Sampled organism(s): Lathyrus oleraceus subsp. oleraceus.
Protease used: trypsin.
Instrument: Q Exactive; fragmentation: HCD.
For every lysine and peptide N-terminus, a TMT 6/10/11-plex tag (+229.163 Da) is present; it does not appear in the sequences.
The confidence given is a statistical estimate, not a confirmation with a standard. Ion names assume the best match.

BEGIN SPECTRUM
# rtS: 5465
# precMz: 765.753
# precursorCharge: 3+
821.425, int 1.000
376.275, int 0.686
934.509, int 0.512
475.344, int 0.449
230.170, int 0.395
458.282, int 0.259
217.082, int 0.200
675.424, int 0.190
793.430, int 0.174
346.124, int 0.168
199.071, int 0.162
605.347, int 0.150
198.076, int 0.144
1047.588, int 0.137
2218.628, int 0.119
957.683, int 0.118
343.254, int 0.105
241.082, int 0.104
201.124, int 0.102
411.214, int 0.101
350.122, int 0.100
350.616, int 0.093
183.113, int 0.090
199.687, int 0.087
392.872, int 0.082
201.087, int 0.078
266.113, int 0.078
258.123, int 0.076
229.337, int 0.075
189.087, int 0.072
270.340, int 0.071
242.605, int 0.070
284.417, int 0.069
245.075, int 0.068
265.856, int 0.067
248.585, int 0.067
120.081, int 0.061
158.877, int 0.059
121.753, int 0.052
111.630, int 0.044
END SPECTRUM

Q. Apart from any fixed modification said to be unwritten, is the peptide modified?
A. None.

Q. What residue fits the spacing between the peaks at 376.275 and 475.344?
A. Gap of 99.069 observed, consistent with residue mass 99.068 for valine (V).

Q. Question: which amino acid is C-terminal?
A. K, lysine.

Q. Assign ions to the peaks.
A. 376.275 -> y1 +K, 475.344 -> y2 +V, 675.424 -> y4 +AE, 343.254 -> b1 +L, 458.282 -> b2 +D, 605.347 -> b3 +F, 821.425 -> b5 +SE, 934.509 -> b6 +I, 1047.588 -> b7 +L, 793.430 -> y12-H2O++, 183.113 -> internal-LS-H2O, 189.087 -> internal-SE-CO, 199.071 -> internal-SE-H2O, 201.087 -> internal-EA, 201.124 -> internal-LS, 217.082 -> internal-SE, 346.124 -> internal-SEE, 120.081 -> F immonium, 230.170 -> tag ion

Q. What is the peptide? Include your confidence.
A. LDFSEILSEEVEAEVK [very high, 99%]

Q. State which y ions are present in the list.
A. y1, y2 and y4.

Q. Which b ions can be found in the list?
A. b1, b2, b3, b5, b6 and b7.